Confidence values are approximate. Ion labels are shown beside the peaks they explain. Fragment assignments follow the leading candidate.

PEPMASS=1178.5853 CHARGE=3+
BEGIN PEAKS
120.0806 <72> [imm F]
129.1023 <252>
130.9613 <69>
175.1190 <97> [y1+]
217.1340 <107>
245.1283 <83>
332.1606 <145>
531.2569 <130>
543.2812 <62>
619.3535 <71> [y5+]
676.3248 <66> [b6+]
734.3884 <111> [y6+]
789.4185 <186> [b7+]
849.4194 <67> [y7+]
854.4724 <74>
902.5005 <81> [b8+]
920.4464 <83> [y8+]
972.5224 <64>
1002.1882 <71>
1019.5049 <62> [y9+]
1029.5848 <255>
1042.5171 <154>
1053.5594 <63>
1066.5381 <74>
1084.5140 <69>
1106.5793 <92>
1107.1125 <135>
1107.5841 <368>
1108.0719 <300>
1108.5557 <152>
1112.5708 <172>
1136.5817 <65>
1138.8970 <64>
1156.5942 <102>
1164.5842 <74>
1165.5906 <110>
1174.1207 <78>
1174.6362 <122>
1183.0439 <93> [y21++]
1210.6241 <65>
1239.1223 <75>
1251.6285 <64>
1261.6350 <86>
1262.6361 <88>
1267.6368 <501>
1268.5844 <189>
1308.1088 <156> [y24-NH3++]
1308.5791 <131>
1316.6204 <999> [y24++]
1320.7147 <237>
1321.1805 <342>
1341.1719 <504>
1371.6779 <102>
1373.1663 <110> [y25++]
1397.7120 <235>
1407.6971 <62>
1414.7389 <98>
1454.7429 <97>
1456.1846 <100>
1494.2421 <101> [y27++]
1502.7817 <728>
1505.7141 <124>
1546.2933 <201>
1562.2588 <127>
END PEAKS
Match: VFTAQELIPGLSMYNGDTYSAQKVADDVTMIR
Match confidence: 90%
Alternatives: none in contention
Calculated monoisotopic mass: 3532.7218 Da | Error: +3.5 ppm | Intensity explained: 24% | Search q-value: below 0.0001 | Organism: Akkermansia muciniphila | Stretches of unproven order: V1-Q5, P9-L11, S12-K23, V28-I31

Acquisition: The sample is from Akkermansia muciniphila ATCC BAA-835. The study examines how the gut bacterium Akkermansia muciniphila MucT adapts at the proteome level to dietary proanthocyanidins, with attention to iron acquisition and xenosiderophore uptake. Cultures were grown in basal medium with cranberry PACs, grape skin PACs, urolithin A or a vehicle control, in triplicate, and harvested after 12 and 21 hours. The sample: strain: MucT (ATCC BAA-835); material: cells; medium: basal medium; treatment: vehicle control; time: 21 h. Protease: trypsin. Spectra from Orbitrap Exploris 480, fragmentation method HCD.